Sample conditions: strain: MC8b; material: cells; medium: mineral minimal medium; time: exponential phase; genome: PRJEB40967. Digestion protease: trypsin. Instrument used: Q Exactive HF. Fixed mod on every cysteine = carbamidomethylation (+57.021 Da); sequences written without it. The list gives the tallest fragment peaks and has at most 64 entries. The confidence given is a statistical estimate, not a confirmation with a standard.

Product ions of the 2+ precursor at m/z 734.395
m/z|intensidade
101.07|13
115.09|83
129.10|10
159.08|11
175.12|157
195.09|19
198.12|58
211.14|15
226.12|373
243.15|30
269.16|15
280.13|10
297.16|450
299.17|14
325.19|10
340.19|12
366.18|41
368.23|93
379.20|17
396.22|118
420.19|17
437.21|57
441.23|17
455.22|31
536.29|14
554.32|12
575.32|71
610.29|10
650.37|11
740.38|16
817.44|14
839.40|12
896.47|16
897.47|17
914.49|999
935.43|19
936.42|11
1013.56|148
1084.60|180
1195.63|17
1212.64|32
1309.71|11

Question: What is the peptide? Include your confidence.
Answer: {"SAPQAVPLETLADR": "very high"}

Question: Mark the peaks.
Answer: 101.07 (imm(Q)), 159.08 (b2), 175.12 (y1), 198.12 (int PQ-28), 211.14 (int PL), 226.12 (int PQ), 297.16 (int APQ), 299.17 (int QAV), 366.18 (b4-18), 396.22 (int PQAV), 437.21 (b5-18), 441.23 (int PLET), 455.22 (b5), 536.29 (b6-18), 554.32 (int PLETL), 575.32 (y5), 817.44 (y7), 896.47 (y8-18), 897.47 (y8-17), 914.49 (y8), 1013.56 (y9), 1084.60 (y10), 1195.63 (y11-17), 1212.64 (y11), 1309.71 (y12)

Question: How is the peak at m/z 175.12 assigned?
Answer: m/z 175.12 is assigned as y1, that is, the last residue (R), charge 1+.